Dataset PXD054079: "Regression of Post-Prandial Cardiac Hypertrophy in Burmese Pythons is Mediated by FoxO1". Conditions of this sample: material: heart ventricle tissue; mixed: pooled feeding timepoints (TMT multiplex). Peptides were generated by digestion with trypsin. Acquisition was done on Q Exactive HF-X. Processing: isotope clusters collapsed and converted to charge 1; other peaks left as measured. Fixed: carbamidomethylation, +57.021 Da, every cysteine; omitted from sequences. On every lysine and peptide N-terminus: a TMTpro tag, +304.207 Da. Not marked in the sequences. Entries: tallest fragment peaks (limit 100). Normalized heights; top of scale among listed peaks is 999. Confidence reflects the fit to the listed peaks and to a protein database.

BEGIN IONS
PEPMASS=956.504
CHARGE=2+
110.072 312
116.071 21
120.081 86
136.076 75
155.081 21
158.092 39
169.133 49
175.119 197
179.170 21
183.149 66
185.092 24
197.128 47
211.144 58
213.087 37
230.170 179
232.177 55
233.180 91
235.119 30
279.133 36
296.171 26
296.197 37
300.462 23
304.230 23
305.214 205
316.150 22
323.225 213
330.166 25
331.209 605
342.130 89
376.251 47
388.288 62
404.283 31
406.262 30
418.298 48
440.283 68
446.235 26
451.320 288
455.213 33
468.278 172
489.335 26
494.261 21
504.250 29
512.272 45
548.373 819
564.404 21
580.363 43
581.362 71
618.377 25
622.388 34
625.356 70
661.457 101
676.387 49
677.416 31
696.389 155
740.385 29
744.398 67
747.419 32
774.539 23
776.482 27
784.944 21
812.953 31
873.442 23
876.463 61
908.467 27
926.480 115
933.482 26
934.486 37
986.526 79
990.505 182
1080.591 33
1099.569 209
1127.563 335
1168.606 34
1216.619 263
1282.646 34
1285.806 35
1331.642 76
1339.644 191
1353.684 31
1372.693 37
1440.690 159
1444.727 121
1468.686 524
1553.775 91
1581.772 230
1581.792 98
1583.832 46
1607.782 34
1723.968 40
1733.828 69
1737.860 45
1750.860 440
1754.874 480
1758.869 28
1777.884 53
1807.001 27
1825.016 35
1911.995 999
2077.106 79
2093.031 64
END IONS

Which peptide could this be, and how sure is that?
YIDTELENAIN[Deamidated]GVR
Posterior probability: 0.99

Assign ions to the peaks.
- Imm-Y, 136.076
- y1-NH3, 158.092
- y1, 175.119
- tag ion, 305.214
- IDT internal, 330.166
- y3, 331.209
- a1, 440.283
- y4, 446.235
- b1, 468.278
- b2, 581.362
- b3, 696.389
- y7, 744.398
- y8, 873.442
- b5-H2O, 908.467
- b5, 926.480
- y9, 986.526
- b7, 1168.606
- y11, 1216.619
- b8, 1282.646
- y12, 1331.642
- b9, 1353.684
- y13, 1444.727
- b11, 1581.792
- prec, 1911.995